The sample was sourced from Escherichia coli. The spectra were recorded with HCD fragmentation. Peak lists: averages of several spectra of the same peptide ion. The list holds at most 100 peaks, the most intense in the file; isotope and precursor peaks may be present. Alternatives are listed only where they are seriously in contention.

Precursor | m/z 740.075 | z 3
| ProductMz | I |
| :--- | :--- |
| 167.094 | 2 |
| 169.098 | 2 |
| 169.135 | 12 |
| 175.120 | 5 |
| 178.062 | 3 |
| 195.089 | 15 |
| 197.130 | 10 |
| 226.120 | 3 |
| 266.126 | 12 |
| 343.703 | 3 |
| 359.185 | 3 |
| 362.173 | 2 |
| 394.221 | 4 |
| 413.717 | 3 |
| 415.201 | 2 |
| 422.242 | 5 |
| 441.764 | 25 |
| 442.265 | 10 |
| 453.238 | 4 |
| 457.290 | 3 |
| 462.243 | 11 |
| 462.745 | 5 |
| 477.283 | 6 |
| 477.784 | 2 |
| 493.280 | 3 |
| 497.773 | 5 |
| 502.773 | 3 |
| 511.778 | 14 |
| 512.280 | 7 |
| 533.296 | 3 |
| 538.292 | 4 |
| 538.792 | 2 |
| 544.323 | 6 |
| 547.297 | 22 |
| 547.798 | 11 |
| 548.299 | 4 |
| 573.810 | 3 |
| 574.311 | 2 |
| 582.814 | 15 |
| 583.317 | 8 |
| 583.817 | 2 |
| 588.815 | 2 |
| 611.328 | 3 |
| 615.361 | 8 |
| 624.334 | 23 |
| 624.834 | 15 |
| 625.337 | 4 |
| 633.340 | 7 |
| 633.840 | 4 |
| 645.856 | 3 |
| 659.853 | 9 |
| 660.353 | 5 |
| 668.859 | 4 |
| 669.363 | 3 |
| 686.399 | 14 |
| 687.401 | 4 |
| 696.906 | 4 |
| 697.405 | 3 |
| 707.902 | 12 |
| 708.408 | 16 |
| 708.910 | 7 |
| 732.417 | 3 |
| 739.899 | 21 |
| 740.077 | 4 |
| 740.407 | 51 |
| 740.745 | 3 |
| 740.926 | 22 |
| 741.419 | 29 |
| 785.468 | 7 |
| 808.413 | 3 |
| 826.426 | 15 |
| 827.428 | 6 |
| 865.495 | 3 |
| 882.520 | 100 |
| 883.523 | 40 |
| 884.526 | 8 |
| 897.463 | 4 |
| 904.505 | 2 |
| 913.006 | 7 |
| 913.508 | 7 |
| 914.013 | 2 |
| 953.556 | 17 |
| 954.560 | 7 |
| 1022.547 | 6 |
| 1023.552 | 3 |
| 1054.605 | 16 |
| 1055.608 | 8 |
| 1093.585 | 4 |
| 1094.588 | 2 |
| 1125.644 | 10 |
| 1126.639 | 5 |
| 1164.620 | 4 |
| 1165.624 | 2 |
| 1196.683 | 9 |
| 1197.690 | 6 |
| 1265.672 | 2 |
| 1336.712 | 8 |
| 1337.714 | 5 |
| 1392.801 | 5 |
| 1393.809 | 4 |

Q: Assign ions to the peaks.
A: y(1) at 175.12 | y(4) at 457.29 | y(5) at 544.32 | y(6) at 615.36 | y(7) at 686.40 | y(7)²⁺ at 343.70 | y(8) at 785.47 | y(9) at 882.52 | y(9)²⁺ at 441.76 | y(10) at 953.56 | y(10)²⁺ at 477.28 | y(11) at 1054.61 | y(12) at 1125.64 | y(13) at 1196.68 | y(15) at 1392.80 | y(15)²⁺ at 696.91 | y(19)²⁺ at 913.01 | b(2) at 195.09 | b(3) at 266.13 | b(4) at 394.22 | b(8) at 826.43 | b(8)²⁺ at 413.72 | b(9)²⁺ at 462.24 | b(10) at 1022.55 | b(10)²⁺ at 511.78 | b(11) at 1093.59 | b(11)²⁺ at 547.30 | b(12) at 1164.62 | b(12)²⁺ at 582.81 | b(13) at 1265.67 | b(13)²⁺ at 633.34 | b(14) at 1336.71 | b(14)²⁺ at 668.86 | y(9)-NH3 at 865.50 | b(8)-H2O at 808.41 | b(9)-H2O²⁺ at 453.24 | b(10)-H2O²⁺ at 502.77 | b(11)-H2O²⁺ at 538.29 | b(12)-H2O²⁺ at 573.81 | b(13)-H2O²⁺ at 624.33 | b(14)-H2O²⁺ at 659.85 | a(2) at 167.09 | parent³⁺ at 740.08 | internal-AP at 169.10 | internal-PV-CO at 169.14 | internal-PV at 197.13 | internal-PYT at 362.17 | y(9)²⁺ iso1 at 442.27 | b(9)²⁺ iso1 at 462.75 | y(10)²⁺ iso1 at 477.78 | b(10)²⁺ iso1 at 512.28 | b(11)-H2O²⁺ iso1 at 538.79 | b(11)²⁺ iso1 at 547.80 | b(11)²⁺ iso2 at 548.30 | b(12)-H2O²⁺ iso1 at 574.31 | b(12)²⁺ iso1 at 583.32 | b(12)²⁺ iso2 at 583.82 | b(13)-H2O²⁺ iso1 at 624.83 | b(13)-H2O²⁺ iso2 at 625.34 | b(13)²⁺ iso1 at 633.84 | b(14)-H2O²⁺ iso1 at 660.35 | b(14)²⁺ iso1 at 669.36 | y(7) iso1 at 687.40 | y(15)²⁺ iso1 at 697.41 | b(8) iso1 at 827.43 | y(9) iso1 at 883.52 | y(9) iso2 at 884.53 | y(19)²⁺ iso1 at 913.51 | y(19)²⁺ iso2 at 914.01 | y(10) iso1 at 954.56 | b(10) iso1 at 1023.55 | y(11) iso1 at 1055.61 | b(11) iso1 at 1094.59 | y(12) iso1 at 1126.64 | b(12) iso1 at 1165.62 | y(13) iso1 at 1197.69 | b(14) iso1 at 1337.71 | y(15) iso1 at 1393.81

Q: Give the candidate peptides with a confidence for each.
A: GHAKPYTAPVAATAPVAASGPKR
Match confidence: 99%

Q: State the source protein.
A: PTS system fructose-specific EIIB'BC component (fruA, P20966), residues 83 to 105.